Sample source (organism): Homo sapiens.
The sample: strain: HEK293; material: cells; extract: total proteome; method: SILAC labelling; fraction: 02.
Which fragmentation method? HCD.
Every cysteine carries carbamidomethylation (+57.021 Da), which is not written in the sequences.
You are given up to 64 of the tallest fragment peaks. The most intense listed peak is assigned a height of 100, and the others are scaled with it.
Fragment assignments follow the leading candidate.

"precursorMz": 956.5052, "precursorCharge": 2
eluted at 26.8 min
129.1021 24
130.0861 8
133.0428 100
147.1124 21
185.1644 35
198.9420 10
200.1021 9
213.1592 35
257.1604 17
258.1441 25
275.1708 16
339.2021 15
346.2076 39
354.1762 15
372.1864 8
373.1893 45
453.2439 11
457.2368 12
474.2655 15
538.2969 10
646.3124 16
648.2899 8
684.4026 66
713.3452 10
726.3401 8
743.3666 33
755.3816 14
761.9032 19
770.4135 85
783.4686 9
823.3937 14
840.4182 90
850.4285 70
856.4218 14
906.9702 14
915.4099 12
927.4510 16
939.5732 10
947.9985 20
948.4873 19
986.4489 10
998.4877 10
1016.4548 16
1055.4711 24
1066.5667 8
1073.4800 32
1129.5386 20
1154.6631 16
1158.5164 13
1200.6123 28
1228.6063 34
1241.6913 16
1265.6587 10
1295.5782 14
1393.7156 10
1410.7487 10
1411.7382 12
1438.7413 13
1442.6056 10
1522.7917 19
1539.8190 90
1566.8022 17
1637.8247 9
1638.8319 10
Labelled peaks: 129.10 -> y1-H2O; 130.09 -> y1-NH3; 133.04 -> Imm-C(cam); 147.11 -> y1; 185.16 -> a2; 200.10 -> QA internal; 213.16 -> b2; 257.16 -> y2-H2O; 258.14 -> y2-NH3; 275.17 -> y2; 339.20 -> PLQ internal; 346.21 -> y3; 373.19 -> b3; 457.24 -> y4-NH3; 474.27 -> y4; 538.30 -> PLQAQ internal; 684.40 -> y6; 761.90 -> y14-NH3²⁺; 770.41 -> y14²⁺; 783.47 -> y7; 850.43 -> y15²⁺; 906.97 -> y16²⁺; 939.57 -> y8; 948.00 -> precursor-NH3²⁺; 1129.54 -> b10; 1154.66 -> y10; 1200.61 -> a11; 1228.61 -> b11; 1241.69 -> y11; 1410.75 -> a13; 1438.74 -> b13; 1522.79 -> y14-NH3; 1539.82 -> y14; 1566.80 -> b14; 1637.82 -> b15; 1638.83 -> b15 iso1
What it could be: {"VLCPSNSSQRVPLQAQK": "99%"}
Chemical formula: C80H138N26O26S | Theoretical neutral mass: 1910.9996 Da | Intensity explained: 68% | Order not shown by the fragments: P4-N6, S8-Q9, P12-L13
Likely co-fragmented peptide: GVNTVFHCASPPPSSNNK [z=2] - 372.19 -> b4; 646.31 -> y6; 743.37 -> y7; 755.38 -> b7; 840.42 -> y8; 915.41 -> b8; 927.45 -> y9; 986.45 -> b9; 998.49 -> y10; 1073.48 -> b10; 1158.52 -> y11; 1295.58 -> y12